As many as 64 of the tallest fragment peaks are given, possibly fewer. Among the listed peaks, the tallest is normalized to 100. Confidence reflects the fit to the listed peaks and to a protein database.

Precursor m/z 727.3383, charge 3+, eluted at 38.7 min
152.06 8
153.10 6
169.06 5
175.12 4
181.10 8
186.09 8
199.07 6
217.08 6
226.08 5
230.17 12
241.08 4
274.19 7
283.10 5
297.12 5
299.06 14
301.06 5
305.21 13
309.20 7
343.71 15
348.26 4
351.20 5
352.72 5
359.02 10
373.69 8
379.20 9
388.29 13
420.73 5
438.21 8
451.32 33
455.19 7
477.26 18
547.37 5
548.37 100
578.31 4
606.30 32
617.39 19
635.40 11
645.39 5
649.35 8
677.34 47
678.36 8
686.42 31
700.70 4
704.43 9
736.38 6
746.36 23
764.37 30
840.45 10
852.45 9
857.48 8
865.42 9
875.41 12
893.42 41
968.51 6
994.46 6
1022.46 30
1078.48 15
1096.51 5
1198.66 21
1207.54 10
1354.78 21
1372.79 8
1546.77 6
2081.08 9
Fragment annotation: 175.12 y1; 305.21 tag ion; 373.69 y6(2+); 438.21 y7(2+); 578.31 a3; 606.30 b3; 746.36 y6; 875.41 y7
Leading candidate: [TMTpro]-EDGLDGLDGEEGFYGFR
P(correct): 0.25
Also possible: none

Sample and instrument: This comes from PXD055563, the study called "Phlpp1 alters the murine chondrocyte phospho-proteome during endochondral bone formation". Biological source: Mus musculus. Experimental condition: material: chondrocytes; extract: phosphopeptide enriched (Fe-NTA); fraction: 04. The proteins were cleaved with trypsin. The experiment used Orbitrap Fusion Lumos as its mass spectrometer.